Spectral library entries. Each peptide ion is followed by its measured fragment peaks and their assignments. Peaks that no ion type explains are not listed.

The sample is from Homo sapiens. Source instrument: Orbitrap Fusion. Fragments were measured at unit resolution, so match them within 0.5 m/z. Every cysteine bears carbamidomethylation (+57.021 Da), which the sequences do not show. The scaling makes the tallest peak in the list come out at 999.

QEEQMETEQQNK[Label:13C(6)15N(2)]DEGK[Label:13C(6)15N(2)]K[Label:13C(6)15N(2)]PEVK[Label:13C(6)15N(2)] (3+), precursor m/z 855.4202
230.1 146 a2
240.1 192 b2-H2O
254.2 180 y2
258.1 192 b2
370.1 112 b3-NH3
387.1 112 b3
480.3 403 y4
481.3 94 y4 iso1
498.2 142 b4-NH3
616.4 82 y5
629.2 77 b5-NH3
758.3 84 b6-NH3
780.3 81 y13²⁺
809.6 135 y7
849.6 999 precursor-H2O³⁺
895.6 290 y15²⁺
938.5 95 y8
960.2 389 y16²⁺
1025.7 368 y17²⁺
1053.6 114 y9
1154.2 253 y19²⁺
Posterior probability: 99%

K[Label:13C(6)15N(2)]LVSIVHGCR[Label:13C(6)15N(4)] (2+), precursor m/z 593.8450
110.1 293 immonium H
185.2 386 y1
331.2 277 b3-H2O
332.2 531 b3-NH3
349.2 230 b3
402.2 245 y3
521.3 185 y4-H2O
539.2 496 y4
638.3 443 y5
751.4 252 y6
838.4 999 y7
839.4 549 y7 iso1
937.5 949 y8
938.4 450 y8 iso1
1050.5 444 y9
1051.5 287 y9 iso1
Posterior probability: 99%

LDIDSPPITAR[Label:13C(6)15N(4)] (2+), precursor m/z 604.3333
185.1 274 y1
201.1 510 a2
229.1 577 b2
332.8 325 y6²⁺
539.0 235 y10-H2O²⁺
567.3 409 y5
646.4 191 y6-H2O
664.4 984 y6
665.4 265 y6 iso1
751.4 999 y7
752.5 350 y7 iso1
866.5 985 y8
867.4 320 y8 iso1
979.5 234 y9
980.5 183 y9 iso1
1077.5 129 y10-NH3
1094.5 229 y10
1095.5 136 y10 iso1
Posterior probability: 99%